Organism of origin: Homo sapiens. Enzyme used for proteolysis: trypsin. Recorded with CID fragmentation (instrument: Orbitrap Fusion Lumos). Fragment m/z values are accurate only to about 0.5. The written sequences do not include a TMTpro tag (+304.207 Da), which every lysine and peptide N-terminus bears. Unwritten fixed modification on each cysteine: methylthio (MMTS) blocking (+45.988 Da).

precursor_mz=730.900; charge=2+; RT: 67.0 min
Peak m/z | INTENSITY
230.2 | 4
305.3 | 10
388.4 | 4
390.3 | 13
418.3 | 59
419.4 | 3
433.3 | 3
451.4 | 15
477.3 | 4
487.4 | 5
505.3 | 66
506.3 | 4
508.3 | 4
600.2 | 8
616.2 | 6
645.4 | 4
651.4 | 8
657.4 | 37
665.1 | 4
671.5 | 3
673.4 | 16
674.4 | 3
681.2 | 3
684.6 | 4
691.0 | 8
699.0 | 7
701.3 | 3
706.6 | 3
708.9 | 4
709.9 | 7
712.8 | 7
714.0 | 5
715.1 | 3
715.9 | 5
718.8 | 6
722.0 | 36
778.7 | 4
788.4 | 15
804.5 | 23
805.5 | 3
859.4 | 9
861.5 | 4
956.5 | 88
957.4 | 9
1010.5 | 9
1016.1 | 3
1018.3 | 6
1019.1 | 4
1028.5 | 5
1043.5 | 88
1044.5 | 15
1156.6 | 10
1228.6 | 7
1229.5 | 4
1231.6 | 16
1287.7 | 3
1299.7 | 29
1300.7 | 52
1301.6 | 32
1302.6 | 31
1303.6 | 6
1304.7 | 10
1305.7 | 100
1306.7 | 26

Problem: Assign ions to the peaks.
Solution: 956.5 -> y6, 1043.5 -> y7, 505.3 -> b2, 418.3 -> b1, 657.4 -> y3, 722.0 -> p-H2O++, 804.5 -> b5, 673.4 -> b4, 788.4 -> y4, 451.4 -> y1, 1044.5 -> y7 iso1, 390.3 -> a1, 1010.5 -> b7, 859.4 -> y5, 957.4 -> y6 iso1, 600.2 -> y2, 487.4 -> b2-H2O, 506.3 -> b2 iso1, 861.5 -> b6, 477.3 -> a2, 645.4 -> a4, 433.3 -> y1-H2O, 674.4 -> b4 iso1, 419.4 -> b1 iso1, 805.5 -> b5 iso1

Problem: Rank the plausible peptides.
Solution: LSPAMGCK (confidence 99%)

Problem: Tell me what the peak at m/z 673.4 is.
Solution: m/z 673.4 = b4; the first 4 residues (LSPA), charge 1+.

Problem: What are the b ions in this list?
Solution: b1, b2, b4, b5, b6 and b7.

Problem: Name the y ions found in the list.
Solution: y1, y2, y3, y4, y5, y6 and y7.